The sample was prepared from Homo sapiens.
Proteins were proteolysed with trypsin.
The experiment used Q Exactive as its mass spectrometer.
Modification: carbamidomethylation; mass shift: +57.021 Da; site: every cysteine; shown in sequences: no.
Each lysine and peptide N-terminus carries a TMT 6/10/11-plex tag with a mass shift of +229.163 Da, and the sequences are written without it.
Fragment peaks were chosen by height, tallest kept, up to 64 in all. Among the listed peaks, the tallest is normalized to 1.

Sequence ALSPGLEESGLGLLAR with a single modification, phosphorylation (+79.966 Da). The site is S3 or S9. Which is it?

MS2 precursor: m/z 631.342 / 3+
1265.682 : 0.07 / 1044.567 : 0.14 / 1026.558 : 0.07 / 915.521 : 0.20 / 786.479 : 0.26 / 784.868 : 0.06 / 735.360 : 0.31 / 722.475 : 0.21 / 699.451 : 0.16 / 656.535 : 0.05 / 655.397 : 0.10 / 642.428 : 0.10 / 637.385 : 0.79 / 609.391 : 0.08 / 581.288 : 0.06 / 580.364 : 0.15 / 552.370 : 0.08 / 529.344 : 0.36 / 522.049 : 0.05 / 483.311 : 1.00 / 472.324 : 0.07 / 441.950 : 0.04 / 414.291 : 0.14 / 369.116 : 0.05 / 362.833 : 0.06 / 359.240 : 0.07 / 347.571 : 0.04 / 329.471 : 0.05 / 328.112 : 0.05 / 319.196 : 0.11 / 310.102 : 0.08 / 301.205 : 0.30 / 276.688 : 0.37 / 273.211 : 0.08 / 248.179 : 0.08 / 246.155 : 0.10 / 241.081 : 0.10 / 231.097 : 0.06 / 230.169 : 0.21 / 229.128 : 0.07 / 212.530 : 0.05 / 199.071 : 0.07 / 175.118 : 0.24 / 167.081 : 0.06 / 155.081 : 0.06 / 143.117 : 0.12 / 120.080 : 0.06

The site that agrees with b(5) at 735.360, y(8) at 786.479 and y(9) at 915.521 is S3 and not S9. It sits on S3: ALS[Phospho]PGLEESGLGLLAR.

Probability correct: 0.99
Explained peaks: y(1) (175.118), y(2) (246.155), y(3) (359.240), y(4) (472.324), y(5) (529.344), y(6) (642.428), y(7) (699.451), y(8) (786.479), y(9) (915.521), y(10) (1044.567), b(1) (301.205), b(2) (414.291), b(3) (581.288), b(5) (735.360), y(2)-NH3 (229.128), y(10)-H2O (1026.558), b(3)-H3PO4 (483.311), b(4)-H3PO4 (580.364), b(5)-H3PO4 (637.385), b(11)-H3PO4 (1265.682), a(1) (273.211), internal PG (155.081), intact tag (230.169)